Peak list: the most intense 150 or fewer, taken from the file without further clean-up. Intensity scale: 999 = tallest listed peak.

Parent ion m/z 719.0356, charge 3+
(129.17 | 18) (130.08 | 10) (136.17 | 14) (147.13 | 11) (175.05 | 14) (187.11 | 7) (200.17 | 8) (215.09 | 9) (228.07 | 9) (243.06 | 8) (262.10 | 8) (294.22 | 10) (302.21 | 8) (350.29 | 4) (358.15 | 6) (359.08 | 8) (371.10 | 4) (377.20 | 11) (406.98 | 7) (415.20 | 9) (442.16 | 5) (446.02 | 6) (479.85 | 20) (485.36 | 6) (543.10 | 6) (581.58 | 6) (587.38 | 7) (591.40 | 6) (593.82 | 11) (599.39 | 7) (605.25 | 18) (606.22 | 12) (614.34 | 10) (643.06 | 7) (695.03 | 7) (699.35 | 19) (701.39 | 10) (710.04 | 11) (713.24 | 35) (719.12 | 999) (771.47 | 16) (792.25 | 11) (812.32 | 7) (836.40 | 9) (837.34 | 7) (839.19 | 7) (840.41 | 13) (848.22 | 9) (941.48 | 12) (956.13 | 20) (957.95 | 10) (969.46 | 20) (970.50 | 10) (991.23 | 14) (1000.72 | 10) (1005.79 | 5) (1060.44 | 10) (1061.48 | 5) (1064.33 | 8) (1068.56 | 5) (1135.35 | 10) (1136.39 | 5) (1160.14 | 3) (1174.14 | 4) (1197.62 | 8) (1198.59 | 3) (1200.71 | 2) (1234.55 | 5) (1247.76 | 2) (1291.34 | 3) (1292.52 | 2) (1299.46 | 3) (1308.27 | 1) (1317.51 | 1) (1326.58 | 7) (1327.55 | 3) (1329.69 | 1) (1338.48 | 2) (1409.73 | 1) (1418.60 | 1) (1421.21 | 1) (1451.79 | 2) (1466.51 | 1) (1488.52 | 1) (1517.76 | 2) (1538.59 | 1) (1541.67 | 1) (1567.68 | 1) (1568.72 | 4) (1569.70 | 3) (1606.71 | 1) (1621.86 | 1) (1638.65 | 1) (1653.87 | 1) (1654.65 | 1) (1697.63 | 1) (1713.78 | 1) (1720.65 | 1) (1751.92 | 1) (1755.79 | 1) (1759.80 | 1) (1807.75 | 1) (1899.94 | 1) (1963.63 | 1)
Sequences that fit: {"VQVRMPEEVEELEQQRR": "99%"}
Modified residues: none | Formula: C89H151N29O31S | Explained intensity: 16% | Bonds covered: 9 of 16 | Observed mass: 2154.085 Da | Order not fixed by the main ion series: V1-Q2, V3-M5, P6-E7, L12-E13, Q14-R16
Explained peaks: 713.24 [precursor-H2O+++]; 479.85 [y7++]; 969.46 [b8]; 699.35 [y5-NH3]; 771.47 [y12++]; 175.05 [y1]; 991.23 [b16++]; 840.41 [b7]; 593.82 [y9++]; 970.50 [b8 iso1]; 294.22 [y4++]; 614.34 [b5]; 415.20 [y6++]; 228.07 [b2]; 200.17 [a2]; 1197.62 [b10]; 587.38 [y4]; 1326.58 [b11]; 599.39 [b10++]; 485.36 [b8++]; 442.16 [y3-NH3]; 1068.56 [b9]; 1568.72 [b13]; 1198.59 [b10 iso1]; 1327.55 [b11 iso1]; 1569.70 [b13 iso1]; 1541.67 [y12]

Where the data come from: Enzyme: trypsin. MS/MS on Orbitrap Fusion, fragmentation by HCD. Low-resolution MS/MS; allow 0.5 m/z on fragment masses.